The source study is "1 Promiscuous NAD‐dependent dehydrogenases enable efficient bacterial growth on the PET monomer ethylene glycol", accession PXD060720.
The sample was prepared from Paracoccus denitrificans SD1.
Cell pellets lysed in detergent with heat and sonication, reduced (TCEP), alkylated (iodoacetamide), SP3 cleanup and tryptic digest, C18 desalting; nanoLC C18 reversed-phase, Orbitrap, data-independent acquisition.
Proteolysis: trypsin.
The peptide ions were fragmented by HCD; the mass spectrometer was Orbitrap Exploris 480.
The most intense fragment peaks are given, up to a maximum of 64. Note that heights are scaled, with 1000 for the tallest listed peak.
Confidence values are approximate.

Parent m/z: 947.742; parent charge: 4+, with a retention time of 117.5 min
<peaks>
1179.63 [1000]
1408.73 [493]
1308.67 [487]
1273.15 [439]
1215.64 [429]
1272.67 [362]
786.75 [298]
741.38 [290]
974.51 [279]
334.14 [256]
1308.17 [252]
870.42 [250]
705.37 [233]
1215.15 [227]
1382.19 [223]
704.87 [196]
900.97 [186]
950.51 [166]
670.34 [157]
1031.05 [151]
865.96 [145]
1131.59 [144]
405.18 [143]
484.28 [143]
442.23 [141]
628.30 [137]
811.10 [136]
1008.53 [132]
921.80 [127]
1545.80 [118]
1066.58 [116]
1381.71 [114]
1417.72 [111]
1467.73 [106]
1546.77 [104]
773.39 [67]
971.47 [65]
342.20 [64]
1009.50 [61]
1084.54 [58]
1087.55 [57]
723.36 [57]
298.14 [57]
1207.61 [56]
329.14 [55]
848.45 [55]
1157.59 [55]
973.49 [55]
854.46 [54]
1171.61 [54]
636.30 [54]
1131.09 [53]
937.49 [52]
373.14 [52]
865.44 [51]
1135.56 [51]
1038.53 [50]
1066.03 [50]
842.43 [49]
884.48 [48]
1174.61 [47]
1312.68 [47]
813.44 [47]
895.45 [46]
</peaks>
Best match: AALLDADALTAFADAPEALFAALHPGAVLTPHGGEFAR (near certain)
Modifications: none | Theoretical neutral mass: 3786.9370 Da | Intensity explained: 72% | Cleavages seen: 20 of 37 | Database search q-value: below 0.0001 | Source protein: Bifunctional NAD(P)H-hydrate repair enzyme (nnrD, A1BAI0) | Position in protein: 343-380 | Neutral mass: 3786.939 Da
Labelled peaks:
636.30  y6
870.42  y8
971.47  y9
1084.54  y10
1408.73  y14
704.87  y14²⁺
1545.80  y15
773.39  y15²⁺
900.97  y18²⁺
974.51  y19²⁺
1031.05  y20²⁺
1066.58  y21²⁺
1131.09  y22²⁺
1179.63  y23²⁺
786.75  y23³⁺
1215.15  y24²⁺
1272.67  y25²⁺
1308.17  y26²⁺
1381.71  y27²⁺
1467.73  y29²⁺
484.28  b5
670.34  b7
741.38  b8
854.46  b9
723.36  b8-H2O
937.49  b10-H2O
1008.53  b11-H2O
298.14  internal APE
334.14  internal FAD
342.20  internal LLD
373.14  internal DADA
405.18  internal AFAD
705.37  y14²⁺ iso1
1215.64  y24²⁺ iso1
1308.67  y26²⁺ iso1